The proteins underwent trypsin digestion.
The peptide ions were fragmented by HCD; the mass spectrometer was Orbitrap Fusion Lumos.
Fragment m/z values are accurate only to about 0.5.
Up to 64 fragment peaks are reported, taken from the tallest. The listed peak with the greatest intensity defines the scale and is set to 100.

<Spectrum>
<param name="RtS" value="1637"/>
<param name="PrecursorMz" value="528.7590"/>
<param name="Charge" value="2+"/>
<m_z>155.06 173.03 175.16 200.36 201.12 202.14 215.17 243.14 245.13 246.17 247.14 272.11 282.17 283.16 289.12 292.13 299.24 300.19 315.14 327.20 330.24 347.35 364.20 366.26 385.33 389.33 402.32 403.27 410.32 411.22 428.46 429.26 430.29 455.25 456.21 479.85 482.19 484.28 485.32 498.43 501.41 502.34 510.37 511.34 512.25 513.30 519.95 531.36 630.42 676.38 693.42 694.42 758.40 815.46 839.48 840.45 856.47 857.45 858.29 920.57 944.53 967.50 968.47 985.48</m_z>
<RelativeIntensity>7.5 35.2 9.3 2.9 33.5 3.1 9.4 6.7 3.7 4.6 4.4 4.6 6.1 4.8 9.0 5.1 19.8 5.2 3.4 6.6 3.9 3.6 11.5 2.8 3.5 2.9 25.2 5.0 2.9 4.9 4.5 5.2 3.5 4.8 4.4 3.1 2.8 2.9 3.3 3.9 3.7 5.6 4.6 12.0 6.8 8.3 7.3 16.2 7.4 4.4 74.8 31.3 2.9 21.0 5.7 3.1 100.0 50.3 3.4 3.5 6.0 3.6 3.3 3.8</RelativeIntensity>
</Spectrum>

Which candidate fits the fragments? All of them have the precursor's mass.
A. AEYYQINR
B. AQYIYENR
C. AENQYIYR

Answer: A (AEYYQINR). How many b and y ions does each candidate match? 10 for A, 8 for B and 6 for C.

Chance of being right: 0.99
Peak labels: [(173.03, "a2"), (175.16, "y1"), (201.12, "b2"), (289.12, "y2"), (364.20, "b3"), (385.33, "y3-NH3"), (402.32, "y3"), (403.27, "y3 13C"), (513.30, "y4-NH3"), (676.38, "y5-NH3"), (693.42, "y5"), (694.42, "y5 13C"), (839.48, "y6-NH3"), (840.45, "y6-NH3 13C"), (856.47, "y6"), (857.45, "y6 13C"), (967.50, "y7-H2O"), (985.48, "y7")]